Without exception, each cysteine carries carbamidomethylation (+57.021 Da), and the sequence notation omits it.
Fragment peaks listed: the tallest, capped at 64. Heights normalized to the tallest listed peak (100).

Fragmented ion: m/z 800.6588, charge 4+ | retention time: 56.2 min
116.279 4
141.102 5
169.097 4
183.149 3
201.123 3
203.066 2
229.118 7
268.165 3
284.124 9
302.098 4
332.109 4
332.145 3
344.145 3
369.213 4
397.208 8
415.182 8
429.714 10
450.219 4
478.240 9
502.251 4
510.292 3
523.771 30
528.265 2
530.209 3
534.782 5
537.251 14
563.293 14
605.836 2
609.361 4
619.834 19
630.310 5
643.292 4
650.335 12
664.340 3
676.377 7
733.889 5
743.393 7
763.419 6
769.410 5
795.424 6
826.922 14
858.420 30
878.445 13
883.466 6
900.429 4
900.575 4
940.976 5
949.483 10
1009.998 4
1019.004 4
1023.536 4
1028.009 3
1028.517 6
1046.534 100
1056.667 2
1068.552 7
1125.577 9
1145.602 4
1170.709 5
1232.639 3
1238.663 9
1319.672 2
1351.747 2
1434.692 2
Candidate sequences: {"GHHVAQLDPLGILDADLDSSVPADIISSTDK": "high, 99%"}
Modifications: none
Calculated monoisotopic mass: 3198.6045 Da
Precursor error: +0.5 ppm
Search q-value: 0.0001
Protein match: 2-oxoglutarate dehydrogenase complex component E1 (OGDH, Q02218)
Stretches of unproven order: G1-H3, V4-A5, S28-K31
Ion assignments: {"y(4)": 450.219, "y(5)": 537.251, "y(6)": 650.335, "y(7)": 763.419, "y(8)": 878.445, "y(9)": 949.483, "y(10)": 1046.534, "y(10)²⁺": 523.771, "y(11)": 1145.602, "y(12)": 1232.639, "y(13)": 1319.672, "y(14)": 1434.692, "b(3)": 332.145, "b(5)": 502.251, "b(6)": 630.310, "b(7)": 743.393, "b(8)": 858.420, "b(8)²⁺": 429.714, "b(9)²⁺": 478.240, "b(10)": 1068.552, "b(10)²⁺": 534.782, "b(11)": 1125.577, "b(11)²⁺": 563.293, "b(12)": 1238.663, "b(12)²⁺": 619.834, "b(13)": 1351.747, "b(13)²⁺": 676.377, "b(14)²⁺": 733.889, "b(15)²⁺": 769.410, "b(16)²⁺": 826.922, "b(17)²⁺": 883.466, "b(18)²⁺": 940.976, "b(20)²⁺": 1028.009, "y(10)-H2O": 1028.517, "b(20)-H2O²⁺": 1019.004, "PA-CO internal": 141.102, "PA internal": 169.097, "IS internal": 201.123, "DS internal": 203.066, "LD internal": 229.118, "PLG internal": 268.165, "PAD internal": 284.124, "DAD internal": 302.098, "DLD internal": 344.145, "PADI internal": 397.208, "LDAD internal": 415.182, "PADII internal": 510.292, "PLGILD internal": 609.361}

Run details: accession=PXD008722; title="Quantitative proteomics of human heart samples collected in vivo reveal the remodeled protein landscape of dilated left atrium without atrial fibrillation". Species sampled: Homo sapiens. Experimental condition: material: right atrium biopsy; clinical group: mitral valve regurgitation; fraction: 10. The peptides come from proteins digested with trypsin. Acquisition: HCD on Q Exactive.